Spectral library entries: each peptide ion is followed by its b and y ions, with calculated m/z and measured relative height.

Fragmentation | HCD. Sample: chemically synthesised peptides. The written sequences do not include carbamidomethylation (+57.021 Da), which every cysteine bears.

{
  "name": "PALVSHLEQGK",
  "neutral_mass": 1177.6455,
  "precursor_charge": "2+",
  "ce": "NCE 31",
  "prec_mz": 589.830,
  "x": [147.113,169.097,204.134,282.181,332.193,356.193,359.716,381.250,399.709,424.237,449.243,461.235,468.282,488.267,505.785,516.777,541.304,574.320,605.341,711.378,718.425,798.410,847.467,897.479,975.526,1010.563,1032.547,1081.600],
  "i": [935,8305,2318,7074,1255,312,83,1498,1045,88,985,1686,696,375,3745,373,3242,2098,799,2737,841,9999,1098,5488,868,4274,463,2191],
  "ion": ["y1","b2","y2","b3","y3","y6^2+","b7^2+","b4","y7^2+","b8^2+","y8^2+","y4","b5","b9^2+","y9^2+","b10^2+","y10^2+","y5","b6","y6","b7","y7","b8","y8","b9","y9","b10","y10"]
}

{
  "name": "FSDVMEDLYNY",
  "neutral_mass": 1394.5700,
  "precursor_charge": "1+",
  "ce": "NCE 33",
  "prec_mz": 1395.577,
  "x": [235.108,350.135,449.203,580.244,709.286,824.313,937.397],
  "i": [998,9999,5912,2939,2335,7201,1826],
  "ion": ["b2","b3","b4","b5","b6","b7","b8"]
}

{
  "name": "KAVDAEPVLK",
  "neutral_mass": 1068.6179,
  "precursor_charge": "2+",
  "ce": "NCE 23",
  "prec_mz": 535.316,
  "x": [147.113,200.139,260.197,299.208,307.661,356.187,359.265,405.721,414.235,435.750,456.318,462.263,485.272,585.361,614.314,656.398,711.367,771.425,810.436,870.493,923.520,941.530],
  "i": [4968,3999,3861,2805,68,995,101,449,3461,274,5231,319,675,1142,3546,4081,184,4860,3825,7798,3640,9999],
  "ion": ["y1","b2","y2","b3","b6^2+","b7^2+","y3","b8^2+","b4","y8^2+","y4","b9^2+","b5","y5","b6","y6","b7","y7","b8","y8","b9","y9"]
}

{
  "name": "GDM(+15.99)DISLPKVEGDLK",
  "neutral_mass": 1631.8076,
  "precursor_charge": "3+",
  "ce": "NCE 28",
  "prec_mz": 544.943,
  "x": [147.113,173.056,260.197,320.091,330.682,394.729,432.245,435.118,443.256,499.798,543.314,548.202,561.288,599.856,601.292,635.234,657.369,660.356,687.316,730.887,748.318,788.451,885.504,998.588,1085.620,1201.577],
  "i": [1846,1966,9999,1691,67,331,747,1843,6894,1617,8197,677,1208,4004,362,447,9135,2015,97,6054,242,652,3964,279,991,378],
  "ion": ["y1","b2","y2","b3","y6^2+","y7^2+","y4","b4","y8^2+","y9^2+","y10^2+","b5","y5","y11^2+","b11^2+","b6","y12^2+","y6","b13^2+","y13^2+","b7","y7","y8","y9","y10","b11"]
}

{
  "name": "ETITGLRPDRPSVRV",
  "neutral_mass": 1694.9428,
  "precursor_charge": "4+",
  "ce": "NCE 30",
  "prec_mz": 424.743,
  "x": [118.086,231.098,279.174,357.224,361.212,398.907,412.895,414.738,417.914,451.597,463.264,489.291,522.974,526.962,557.341,618.838,676.891],
  "i": [81,30,96,593,108,178,194,76,3820,9999,423,3952,842,64,460,153,55],
  "ion": ["y1","b2","y5^2+","y6^2+","y9^3+","y10^3+","b11^3+","y7^2+","y11^3+","y12^3+","y8^2+","y13^3+","y14^3+","b14^3+","y5","b11^2+","y12^2+"]
}

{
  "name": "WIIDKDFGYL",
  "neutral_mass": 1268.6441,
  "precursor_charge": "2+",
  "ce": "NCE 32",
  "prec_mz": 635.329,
  "x": [132.102,295.165,300.171,352.187,413.255,499.255,528.282,742.377,771.404,857.404,918.472,970.488,975.493,1083.572,1138.557],
  "i": [3059,2048,4934,252,258,211,323,1860,533,3603,179,9999,1395,1930,529],
  "ion": ["y1","y2","b2","y3","b3","y4","b4","y6","b6","y7","b7","y8","b8","y9","b9"]
}

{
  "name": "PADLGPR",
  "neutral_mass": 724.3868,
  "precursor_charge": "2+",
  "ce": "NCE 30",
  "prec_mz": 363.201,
  "x": [169.097,175.119,272.172,284.124,329.193,442.277,557.304,628.341],
  "i": [3562,4314,1482,2337,2676,8427,7021,9999],
  "ion": ["b2","y1","y2","b3","y3","y4","y5","y6"]
}

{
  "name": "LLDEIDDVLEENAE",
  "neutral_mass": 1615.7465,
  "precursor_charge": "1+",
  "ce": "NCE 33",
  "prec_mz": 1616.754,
  "x": [219.098,227.175,342.202,471.245,584.329,699.356,814.383,913.451,1026.535],
  "i": [584,2629,6186,9999,2597,2617,6474,2817,576],
  "ion": ["y2","b2","b3","b4","b5","b6","b7","b8","b9"]
}

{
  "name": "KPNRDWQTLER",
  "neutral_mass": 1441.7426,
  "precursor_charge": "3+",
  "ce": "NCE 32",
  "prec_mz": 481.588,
  "x": [175.119,209.126,226.155,259.650,304.162,306.167,416.719,417.246,463.236,513.759,518.293,552.283,570.301,609.305,611.326,634.823,646.352,657.831,832.431,925.464,947.458],
  "i": [560,39,31,9,109,84,8,193,87,50,599,96,22,646,69,46,179,9999,319,15,108],
  "ion": ["y1","y3^2+","b2","y4^2+","y2","b5^2+","y6^2+","y3","b7^2+","b8^2+","y4","y8^2+","b9^2+","y9^2+","b5","b10^2+","y5","y10^2+","y6","b7","y7"]
}

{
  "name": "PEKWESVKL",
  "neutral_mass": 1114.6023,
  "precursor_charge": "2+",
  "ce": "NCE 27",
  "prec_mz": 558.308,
  "x": [132.102,227.103,260.197,355.198,446.297,492.761,541.277,575.340,670.320,757.352,761.419,856.420,889.514,1018.557],
  "i": [1744,4304,5688,2295,1291,7865,2440,1382,1651,1380,4087,9999,7055,3449],
  "ion": ["y1","b2","y2","b3","y4","b8^2+","b4","y5","b5","b6","y6","b7","y7","y8"]
}